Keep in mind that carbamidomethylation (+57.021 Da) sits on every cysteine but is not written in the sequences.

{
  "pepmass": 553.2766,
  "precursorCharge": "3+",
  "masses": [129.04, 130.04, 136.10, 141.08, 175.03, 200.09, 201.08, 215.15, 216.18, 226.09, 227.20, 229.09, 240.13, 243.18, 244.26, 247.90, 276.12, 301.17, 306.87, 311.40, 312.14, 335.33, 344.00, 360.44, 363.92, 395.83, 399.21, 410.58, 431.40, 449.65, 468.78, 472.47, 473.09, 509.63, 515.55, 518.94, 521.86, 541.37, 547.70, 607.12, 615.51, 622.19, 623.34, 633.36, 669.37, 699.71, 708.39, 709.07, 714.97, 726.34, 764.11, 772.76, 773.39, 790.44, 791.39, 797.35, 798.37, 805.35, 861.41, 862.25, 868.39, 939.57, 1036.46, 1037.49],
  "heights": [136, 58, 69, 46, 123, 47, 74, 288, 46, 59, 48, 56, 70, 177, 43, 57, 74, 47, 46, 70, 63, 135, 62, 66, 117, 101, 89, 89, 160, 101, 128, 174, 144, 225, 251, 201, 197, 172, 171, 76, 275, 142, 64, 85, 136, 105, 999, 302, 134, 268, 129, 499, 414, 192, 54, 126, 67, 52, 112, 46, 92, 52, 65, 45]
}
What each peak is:
ion	m/z
y1	175.03
y2	312.14
y3	399.21
y3 2+	200.09
y6 2+	306.87
y7	669.37
y7 2+	335.33
y8	726.34
y9	797.35
y10	868.39
y11	939.57
y12	1036.46
y12 2+	518.94
b8	622.19
b10	790.44
b10 2+	395.83
b11	861.41
b11 2+	431.40
y8-H2O	708.39
y17-H2O 2+	714.97
y8 2+ or y13-H2O 3+	363.92
b8 M+1	623.34
b10 M+1	791.39
y9 M+1	798.37
b11 M+1	862.25
y12 M+1	1037.49
Likeliest peptide: PGGGPQGAPAAAGGGGVSHR
P(correct): 99%
PTMs: none | Formula: C68H108N26O23 | Calculated monoisotopic mass: 1656.8081 Da | Explained intensity: 42% | Cleavages seen: 10 of 19 | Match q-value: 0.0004 | From protein: Disrupted in schizophrenia 1 protein (DISC1, Q9NRI5) | Position in protein: 2-21 | Neutral mass: 1656.808 Da

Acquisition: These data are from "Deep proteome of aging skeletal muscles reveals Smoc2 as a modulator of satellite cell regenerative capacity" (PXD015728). The sample was prepared from Homo sapiens. Cleaved with trypsin. Mass spectrometer used: Orbitrap Fusion Lumos. Fragment tolerance: 0.5 m/z.